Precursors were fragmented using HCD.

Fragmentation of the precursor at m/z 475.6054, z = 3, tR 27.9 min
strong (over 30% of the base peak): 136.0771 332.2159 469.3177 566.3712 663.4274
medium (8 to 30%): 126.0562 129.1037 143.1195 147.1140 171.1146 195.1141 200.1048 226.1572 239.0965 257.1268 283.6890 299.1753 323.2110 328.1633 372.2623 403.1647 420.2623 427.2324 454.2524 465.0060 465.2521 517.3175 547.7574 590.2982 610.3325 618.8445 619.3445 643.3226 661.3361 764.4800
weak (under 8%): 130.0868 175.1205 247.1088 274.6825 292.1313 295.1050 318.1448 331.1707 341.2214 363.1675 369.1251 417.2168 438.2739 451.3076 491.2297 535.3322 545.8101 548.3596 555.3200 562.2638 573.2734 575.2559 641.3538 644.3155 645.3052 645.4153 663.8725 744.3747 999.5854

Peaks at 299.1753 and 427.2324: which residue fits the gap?
The gap equals 128.0571 and corresponds to glutamine (Q), which has a residue mass of 128.0586.

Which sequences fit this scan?
* VAQQYATPPPPKK, probability 0.99

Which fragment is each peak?
129.1037 is y1-H2O | 130.0868 is y1-NH3 | 136.0771 is immonium Y | 143.1195 is a2 | 147.1140 is y1 | 171.1146 is b2 | 195.1141 is PP internal | 200.1048 is AQ internal | 226.1572 is PK internal | 257.1268 is QQ internal | 283.6890 is y5++ | 292.1313 is QY internal | 299.1753 is b3 | 323.2110 is PPK internal | 328.1633 is AQQ internal | 332.2159 is y6++ | 363.1675 is QYA internal | 372.2623 is y3 | 420.2623 is PPPK internal | 427.2324 is b4 | 451.3076 is y4-H2O | 469.3177 is y4 | 491.2297 is AQQY internal | 517.3175 is PPPPK internal | 566.3712 is y5 | 573.2734 is b5-NH3 | 590.2982 is b5 | 618.8445 is y11-H2O++ | 619.3445 is y11-H2O++ 13C | 643.3226 is b6-H2O | 644.3155 is b6-NH3 | 661.3361 is b6 | 663.4274 is y6 | 744.3747 is b7-H2O | 764.4800 is y7

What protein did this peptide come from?
RING1 and YY1-binding protein (RYBP, Q8N488), residues 66 to 78.

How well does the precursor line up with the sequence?
Using the theoretical m/z of 475.6014, one obtains an error of +8.4 ppm.